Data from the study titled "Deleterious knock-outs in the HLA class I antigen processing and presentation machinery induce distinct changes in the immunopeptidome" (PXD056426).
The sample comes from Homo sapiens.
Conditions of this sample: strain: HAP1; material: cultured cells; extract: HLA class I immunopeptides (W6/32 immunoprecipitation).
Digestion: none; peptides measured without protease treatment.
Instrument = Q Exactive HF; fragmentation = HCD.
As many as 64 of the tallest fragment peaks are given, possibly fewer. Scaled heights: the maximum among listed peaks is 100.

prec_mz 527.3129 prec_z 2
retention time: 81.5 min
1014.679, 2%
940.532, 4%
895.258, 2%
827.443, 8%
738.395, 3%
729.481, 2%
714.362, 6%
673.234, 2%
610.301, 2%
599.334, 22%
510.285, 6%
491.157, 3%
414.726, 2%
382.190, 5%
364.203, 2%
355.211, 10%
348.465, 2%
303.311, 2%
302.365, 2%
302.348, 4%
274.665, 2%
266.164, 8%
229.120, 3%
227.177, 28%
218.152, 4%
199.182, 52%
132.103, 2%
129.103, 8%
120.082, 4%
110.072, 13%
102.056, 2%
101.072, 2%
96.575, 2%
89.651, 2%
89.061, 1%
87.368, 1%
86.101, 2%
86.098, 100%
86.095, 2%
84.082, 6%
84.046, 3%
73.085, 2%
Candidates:
#1 ILIDPFHKA, probability 0.99
Formula: C51H80N12O12
Error: +8.9 ppm
Cleavages seen: 6 of 8
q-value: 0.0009
Protein: Large ribosomal subunit protein eL15 (RPL15, P61313)
Neutral mass: 1052.611 Da
Peak labels:
imm L/I: 86.098
a2: 199.182
b2: 227.177
y5: 599.334
imm H: 110.072
y3: 355.211
y7: 827.443
int HK: 266.164
imm K-NH3: 84.082
int PFHK: 510.285
y6: 714.362
int PFH: 382.190
imm F: 120.082
y2: 218.152
y8: 940.532
int ID: 229.120